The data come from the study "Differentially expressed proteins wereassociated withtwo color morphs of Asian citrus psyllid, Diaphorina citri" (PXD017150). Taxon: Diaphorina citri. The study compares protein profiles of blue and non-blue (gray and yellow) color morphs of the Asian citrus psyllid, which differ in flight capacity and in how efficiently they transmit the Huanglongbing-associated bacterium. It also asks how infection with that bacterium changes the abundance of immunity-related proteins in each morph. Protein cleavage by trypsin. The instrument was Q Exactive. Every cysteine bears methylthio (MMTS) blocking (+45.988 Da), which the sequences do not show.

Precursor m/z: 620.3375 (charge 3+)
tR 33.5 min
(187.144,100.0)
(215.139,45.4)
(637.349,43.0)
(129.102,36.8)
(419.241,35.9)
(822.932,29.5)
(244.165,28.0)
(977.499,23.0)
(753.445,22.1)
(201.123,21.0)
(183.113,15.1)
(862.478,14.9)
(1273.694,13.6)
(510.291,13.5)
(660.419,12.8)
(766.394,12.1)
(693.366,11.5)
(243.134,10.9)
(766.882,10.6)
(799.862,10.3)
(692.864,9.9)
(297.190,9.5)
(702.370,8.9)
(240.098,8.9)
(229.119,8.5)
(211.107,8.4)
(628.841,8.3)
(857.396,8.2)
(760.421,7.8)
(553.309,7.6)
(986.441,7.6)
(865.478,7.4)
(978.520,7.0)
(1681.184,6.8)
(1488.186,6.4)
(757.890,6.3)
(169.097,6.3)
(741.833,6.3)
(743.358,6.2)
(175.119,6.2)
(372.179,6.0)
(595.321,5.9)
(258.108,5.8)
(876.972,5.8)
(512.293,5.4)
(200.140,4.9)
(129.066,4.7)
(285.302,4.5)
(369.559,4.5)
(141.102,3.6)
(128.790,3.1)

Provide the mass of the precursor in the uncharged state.
That works out to 1857.991 Da: (m/z − 1.00728) × 3.

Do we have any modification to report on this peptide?
No, none to report.

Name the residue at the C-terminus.
Arginine [R].

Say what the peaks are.
y1+ (175.12), y3+ (419.24), y5+ (660.42), y7+ (862.48), y8+ (977.50), y9++ (553.31), y11+ (1273.69), y11++ (637.35), y13++ (766.39), y14++ (822.93), b2+ (215.14), y11-NH3++ (628.84), y12-H2O++ (692.86), a2+ (187.14), internal PA-CO (141.10), internal PA (169.10), internal AK (200.14), internal DI-CO (201.12), internal DI (229.12), internal IE (243.13), internal PAK (297.19), internal IEE (372.18), y12-H2O++ isotope (693.37)

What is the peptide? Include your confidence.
{"TIIEEPAKDSDIKPFR": 0.99}